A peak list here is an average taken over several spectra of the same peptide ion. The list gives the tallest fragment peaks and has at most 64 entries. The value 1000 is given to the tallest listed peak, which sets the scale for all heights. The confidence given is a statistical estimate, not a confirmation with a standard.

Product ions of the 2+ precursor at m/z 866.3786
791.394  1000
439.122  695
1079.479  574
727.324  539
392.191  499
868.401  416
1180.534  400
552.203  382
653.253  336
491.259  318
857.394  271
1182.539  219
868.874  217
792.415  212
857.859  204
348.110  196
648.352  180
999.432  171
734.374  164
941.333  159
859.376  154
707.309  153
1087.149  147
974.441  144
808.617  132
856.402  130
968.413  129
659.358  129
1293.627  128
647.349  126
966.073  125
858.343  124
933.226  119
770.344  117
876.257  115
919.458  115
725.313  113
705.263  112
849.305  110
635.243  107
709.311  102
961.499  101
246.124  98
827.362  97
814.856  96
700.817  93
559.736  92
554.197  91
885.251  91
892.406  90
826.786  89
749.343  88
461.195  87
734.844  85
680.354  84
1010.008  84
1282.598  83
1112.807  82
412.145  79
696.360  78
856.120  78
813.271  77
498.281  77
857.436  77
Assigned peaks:
m/z 392.191: y4
m/z 491.259: y5 +V
m/z 647.349: y7 +GV
m/z 734.374: y8 +S
m/z 791.394: y9 +G
m/z 919.458: y10 +Q
m/z 1079.479: y11 +C(cam)
m/z 1180.534: y12 +T
m/z 1293.627: y13 +L
m/z 727.324: y14^2+ +C(cam)
m/z 439.122: b3 +DYC(cam)
m/z 552.203: b4 +L
m/z 653.253: b5 +T
m/z 813.271: b6 +C(cam)
m/z 941.333: b7 +Q
m/z 635.243: b5-18
m/z 857.859: p-17^2+
Shortlist: {"DYC(cam)LTC(cam)QGSGVVGGMK": "99%"}
Modified residues: carbamidomethylation on C3 and carbamidomethylation on C6
Formula: C70H114N20O25S3

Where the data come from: Sample source (organism): Zea mays. Fragmented using CID.